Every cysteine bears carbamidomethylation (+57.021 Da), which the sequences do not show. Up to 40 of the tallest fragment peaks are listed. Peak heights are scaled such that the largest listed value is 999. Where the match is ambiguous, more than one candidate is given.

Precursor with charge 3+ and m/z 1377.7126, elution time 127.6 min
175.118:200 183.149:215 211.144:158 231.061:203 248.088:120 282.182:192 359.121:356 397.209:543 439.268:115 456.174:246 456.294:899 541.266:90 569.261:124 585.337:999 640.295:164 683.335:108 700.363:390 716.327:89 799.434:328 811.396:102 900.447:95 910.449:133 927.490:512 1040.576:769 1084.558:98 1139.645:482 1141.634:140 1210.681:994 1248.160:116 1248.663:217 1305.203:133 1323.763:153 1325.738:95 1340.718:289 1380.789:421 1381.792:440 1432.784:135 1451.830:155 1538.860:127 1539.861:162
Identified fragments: 175.118 y1; 456.294 y4; 585.337 y5; 700.363 y6; 799.434 y7; 927.490 y8; 1040.576 y9; 1139.645 y10; 1210.681 y11; 1323.763 y12; 1380.789 y13; 1451.830 y14; 1538.860 y15; 1248.160 y23(2+); 231.061 b2; 359.121 b3; 456.174 b4; 569.261 b5; 640.295 b6; 439.268 y4-NH3; 683.335 y6-NH3; 541.266 a5; 183.149 PL-CO internal; 211.144 PL internal; 282.182 PLA internal; 397.209 PLAD internal; 1248.663 y23(2+) M+1; 1381.792 y13 M+1; 1539.861 y15 M+1
Possible sequences:
1. DDQPLADTANQVALAIRDETVDLQSAGIAVIQVDEPALR 0.99
Chemical formula: C176H292N50O64
Theoretical neutral mass: 4130.1131 Da
Error: +0.7 ppm
Explained intensity: 87%
Bonds covered: 19 of 38
Source protein: 5-methyltetrahydropteroyltriglutamate--homocysteine methyltransferase (metE, P9WK07)
Protein's organism: Mycobacterium tuberculosis
Order not fixed by the main ion series: D7-I16, R17-Q24, P36-L38

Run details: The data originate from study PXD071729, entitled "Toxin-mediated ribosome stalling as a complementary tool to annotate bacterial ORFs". The sample was obtained from Mycobacterium tuberculosis H37Rv. Proteolysis: trypsin. The mass spectrometer was Orbitrap Eclipse.